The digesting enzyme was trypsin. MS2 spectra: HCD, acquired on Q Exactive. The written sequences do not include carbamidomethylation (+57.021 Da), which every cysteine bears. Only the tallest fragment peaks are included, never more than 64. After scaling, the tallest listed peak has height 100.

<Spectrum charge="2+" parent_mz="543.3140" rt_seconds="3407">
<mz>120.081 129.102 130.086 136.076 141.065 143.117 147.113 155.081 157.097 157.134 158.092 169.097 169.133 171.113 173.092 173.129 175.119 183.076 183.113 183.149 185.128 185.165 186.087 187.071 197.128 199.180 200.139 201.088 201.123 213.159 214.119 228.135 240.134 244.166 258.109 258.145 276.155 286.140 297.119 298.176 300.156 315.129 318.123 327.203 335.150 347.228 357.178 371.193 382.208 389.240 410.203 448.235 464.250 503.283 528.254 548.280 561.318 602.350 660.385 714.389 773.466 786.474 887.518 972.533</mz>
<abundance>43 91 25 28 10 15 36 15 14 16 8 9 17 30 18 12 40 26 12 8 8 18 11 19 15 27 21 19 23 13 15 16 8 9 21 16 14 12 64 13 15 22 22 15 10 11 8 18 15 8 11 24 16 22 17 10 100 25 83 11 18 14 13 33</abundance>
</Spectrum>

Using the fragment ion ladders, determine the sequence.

Since the precursor at m/z 543.3140 has charge 2+, its neutral mass is 1084.613 Da.

The y series goes from the C-terminus, and its starting value is water plus a proton (19.018):
y1 147.113: +128.095 = K
y2 276.155: +129.042 = E
y3 389.240: +113.085 = L/I
y4 503.283: +114.043 = N
y5 602.350: +99.067 = V
y7 786.474: +184.124 = possibly A + L/I
y9 972.533: +186.059 = possibly A + D, or E + G
Whole peptide (MH+) minus the last y ion: 113.09 = L/I

Beginning at a proton (1.007), read the b ions from the N-terminus:
b2 171.113: +170.106 = possibly A + V, or G + L/I
b3 300.156: +129.043 = E
b4 371.193: +71.037 = A

Across the two ladders, b 171.113 to the complement of y 972.533: 57.02 = G
Across the two ladders, b 371.193 to the complement of y 602.350: 113.08 = L/I

The matching sequence is IGEAIVNIEK, which has a calculated mass of 1084.613 Da. Caveat: nothing in these steps tells L from I.

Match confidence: 99%
Interpreted peaks:
129.102	y(1)-18
130.086	y(1)-17
143.117	a(2)
147.113	y(1)
171.113	b(2)
258.145	y(2)-18
276.155	y(2)
300.156	b(3)
371.193	b(4)
389.240	y(3)
503.283	y(4)
602.350	y(5)
786.474	y(7)
972.533	y(9)